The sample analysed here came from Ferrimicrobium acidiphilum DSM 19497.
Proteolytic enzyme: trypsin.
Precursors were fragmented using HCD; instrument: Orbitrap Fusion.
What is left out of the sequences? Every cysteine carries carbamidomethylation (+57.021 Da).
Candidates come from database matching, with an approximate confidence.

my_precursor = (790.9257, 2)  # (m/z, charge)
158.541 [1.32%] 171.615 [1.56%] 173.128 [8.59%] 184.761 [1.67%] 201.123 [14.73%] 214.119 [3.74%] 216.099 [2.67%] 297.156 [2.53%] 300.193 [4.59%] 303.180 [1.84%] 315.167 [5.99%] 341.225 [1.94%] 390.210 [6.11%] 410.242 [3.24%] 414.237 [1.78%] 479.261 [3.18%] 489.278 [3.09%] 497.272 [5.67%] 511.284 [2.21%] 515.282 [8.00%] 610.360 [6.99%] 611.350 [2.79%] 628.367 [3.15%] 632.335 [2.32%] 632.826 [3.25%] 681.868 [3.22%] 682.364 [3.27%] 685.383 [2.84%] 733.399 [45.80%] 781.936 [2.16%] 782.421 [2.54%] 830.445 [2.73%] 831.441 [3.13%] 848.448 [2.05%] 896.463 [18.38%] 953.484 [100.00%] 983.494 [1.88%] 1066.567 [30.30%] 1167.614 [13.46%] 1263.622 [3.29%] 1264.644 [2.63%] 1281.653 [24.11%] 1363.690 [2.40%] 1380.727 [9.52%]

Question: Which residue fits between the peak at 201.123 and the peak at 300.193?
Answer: The residue mass of valine (V) is 99.068, which matches the gap of 99.070.

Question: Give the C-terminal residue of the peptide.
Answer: Arginine (R).

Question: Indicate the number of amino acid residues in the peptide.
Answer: Residues: 15.

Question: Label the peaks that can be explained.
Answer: a2 173.128 | b2 201.123 | int(VN) 214.119 | int(NT) 216.099 | int(VNT-H2O) 297.156 | b3 300.193 | y3 303.180 | int(VNT) 315.167 | y4 390.210 | b4 414.237 | y5 489.278 | b5-H2O 497.272 | b5 515.282 | b6-H2O 610.360 | b6 628.367 | y12-NH3^2 632.826 | y13-H2O^2 681.868 | y13-H2O^2+i 682.364 | b7 685.383 | y7 733.399 | b8-H2O 830.445 | b8 848.448 | y8 896.463 | y9 953.484 | y10 1066.567 | y11 1167.614 | y12 1281.653 | y13-NH3 1363.690 | y13 1380.727

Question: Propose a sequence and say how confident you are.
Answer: TVVNTIGYPFVSAGR
Certainty: 99%
Next best: none found

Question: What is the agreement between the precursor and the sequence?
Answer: m/z calculated: 790.9252. Resulting error: +0.6 ppm.

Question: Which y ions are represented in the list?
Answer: y3, y4, y5, y7, y8, y9, y10, y11, y12 and y13.

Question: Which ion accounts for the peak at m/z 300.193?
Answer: That peak, m/z 300.193, is b3: the first 3 residues (TVV), charge 1+.

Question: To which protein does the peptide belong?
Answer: DUF948 domain-containing protein (FEAC_02930, A0A0D8FXP8), residues 83 to 97.